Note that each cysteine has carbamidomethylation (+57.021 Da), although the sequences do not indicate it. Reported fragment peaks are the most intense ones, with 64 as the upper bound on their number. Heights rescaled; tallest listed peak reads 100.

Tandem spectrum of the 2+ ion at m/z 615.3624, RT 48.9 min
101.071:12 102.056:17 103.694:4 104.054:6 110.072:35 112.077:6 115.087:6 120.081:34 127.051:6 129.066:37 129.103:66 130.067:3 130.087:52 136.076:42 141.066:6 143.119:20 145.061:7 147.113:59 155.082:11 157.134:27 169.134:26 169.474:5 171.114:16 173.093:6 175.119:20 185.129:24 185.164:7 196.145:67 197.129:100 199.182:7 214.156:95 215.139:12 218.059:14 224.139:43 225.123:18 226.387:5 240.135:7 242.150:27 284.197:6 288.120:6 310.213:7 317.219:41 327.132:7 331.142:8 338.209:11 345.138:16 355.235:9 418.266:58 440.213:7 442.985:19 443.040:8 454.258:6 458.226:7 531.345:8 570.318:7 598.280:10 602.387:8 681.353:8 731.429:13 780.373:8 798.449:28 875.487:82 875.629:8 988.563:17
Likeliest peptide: QLLGSEAITGIK
Match probability: 99%
Mods: none; Elemental formula: C54H96N14O18; Calculated monoisotopic mass: 1228.7027 Da; Precursor mass error: +6.1 ppm; Backbone bonds with an ion: 8 of 11
Fragment annotation: 101.07 a1, 102.06 immonium E, 127.05 internal GS-H2O, 129.10 y1-H2O, 130.09 y1-NH3, 143.12 internal LG-CO, 145.06 internal GS, 147.11 y1, 157.13 internal AI-CO, 171.11 internal LG, 185.13 internal AI, 197.13 internal IT-H2O, 214.16 a2, 215.14 internal IT, 224.14 b2-H2O, 225.12 b2-NH3, 242.15 b2, 284.20 internal LLG, 288.12 internal SEA, 317.22 y3, 338.21 b3-NH3, 345.14 internal GSEA, 355.24 b3, 418.27 y4, 531.35 y5, 602.39 y6, 681.35 b7-H2O, 731.43 y7, 875.49 y9, 988.56 y10

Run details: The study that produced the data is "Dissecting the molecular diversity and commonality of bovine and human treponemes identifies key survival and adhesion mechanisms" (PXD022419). Sample details: material: cell pellet. The proteins were cleaved with trypsin. Which instrument? Q Exactive.